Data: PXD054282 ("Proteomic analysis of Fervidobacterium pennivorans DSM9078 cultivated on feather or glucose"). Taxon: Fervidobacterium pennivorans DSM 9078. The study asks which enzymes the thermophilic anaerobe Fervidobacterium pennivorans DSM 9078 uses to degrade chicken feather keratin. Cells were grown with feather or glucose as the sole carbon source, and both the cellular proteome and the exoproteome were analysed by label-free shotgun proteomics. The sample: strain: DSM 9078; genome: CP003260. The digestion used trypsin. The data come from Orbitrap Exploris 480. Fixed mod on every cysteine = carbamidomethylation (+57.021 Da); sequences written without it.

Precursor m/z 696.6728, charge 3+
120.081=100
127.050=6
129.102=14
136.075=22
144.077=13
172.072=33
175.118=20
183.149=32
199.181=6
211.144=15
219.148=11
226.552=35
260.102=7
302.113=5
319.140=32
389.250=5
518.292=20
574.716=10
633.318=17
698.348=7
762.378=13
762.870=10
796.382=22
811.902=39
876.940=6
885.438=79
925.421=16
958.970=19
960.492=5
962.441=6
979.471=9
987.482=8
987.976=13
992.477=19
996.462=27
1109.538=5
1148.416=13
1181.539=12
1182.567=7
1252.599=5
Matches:
* NGFFVEREIAEYDETIR: 99%
Mods: none; Theoretical neutral mass: 2086.9960 Da; Precursor mass error: +0.3 ppm; Taxon: Fervidobacterium pennivorans
Peak identities: 120.081 Imm-F, 136.075 Imm-Y, 144.077 a2, 172.072 b2, 175.118 y1, 302.113 b3-NH3, 319.140 b3, 389.250 y3, 518.292 y4, 633.318 y5, 796.382 y6, 811.902 y13^2, 885.438 y14^2, 925.421 y7, 958.970 y15^2, 962.441 b8-NH3, 987.482 y16^2, 987.976 y16^2 isotope, 996.462 y8, 1109.538 y9